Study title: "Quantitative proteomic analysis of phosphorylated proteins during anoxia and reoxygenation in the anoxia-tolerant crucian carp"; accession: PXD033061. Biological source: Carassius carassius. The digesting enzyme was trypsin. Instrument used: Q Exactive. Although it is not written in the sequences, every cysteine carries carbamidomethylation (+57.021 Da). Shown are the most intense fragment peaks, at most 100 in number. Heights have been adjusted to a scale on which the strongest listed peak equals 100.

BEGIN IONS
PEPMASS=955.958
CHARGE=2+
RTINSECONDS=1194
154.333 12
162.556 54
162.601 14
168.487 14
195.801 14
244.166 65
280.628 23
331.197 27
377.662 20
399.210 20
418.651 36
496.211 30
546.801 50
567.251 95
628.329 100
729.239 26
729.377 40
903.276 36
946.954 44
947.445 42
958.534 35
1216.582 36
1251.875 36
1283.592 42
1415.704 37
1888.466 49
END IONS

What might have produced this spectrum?
(pyro)-QQQQAQEETKTPAESPK (99%)

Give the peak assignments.
y2 = 244.166, y3 = 331.197, b4 = 496.211, b5 = 567.251, y6 = 628.329, y7 = 729.377, prec-H2O^2 = 946.954, prec-NH3^2 = 947.445, y9 = 958.534, y11 = 1216.582, b11 = 1283.592, y13 = 1415.704

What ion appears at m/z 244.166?
The peak at m/z 244.166 is y2: the last 2 residues (PK), charge 1+.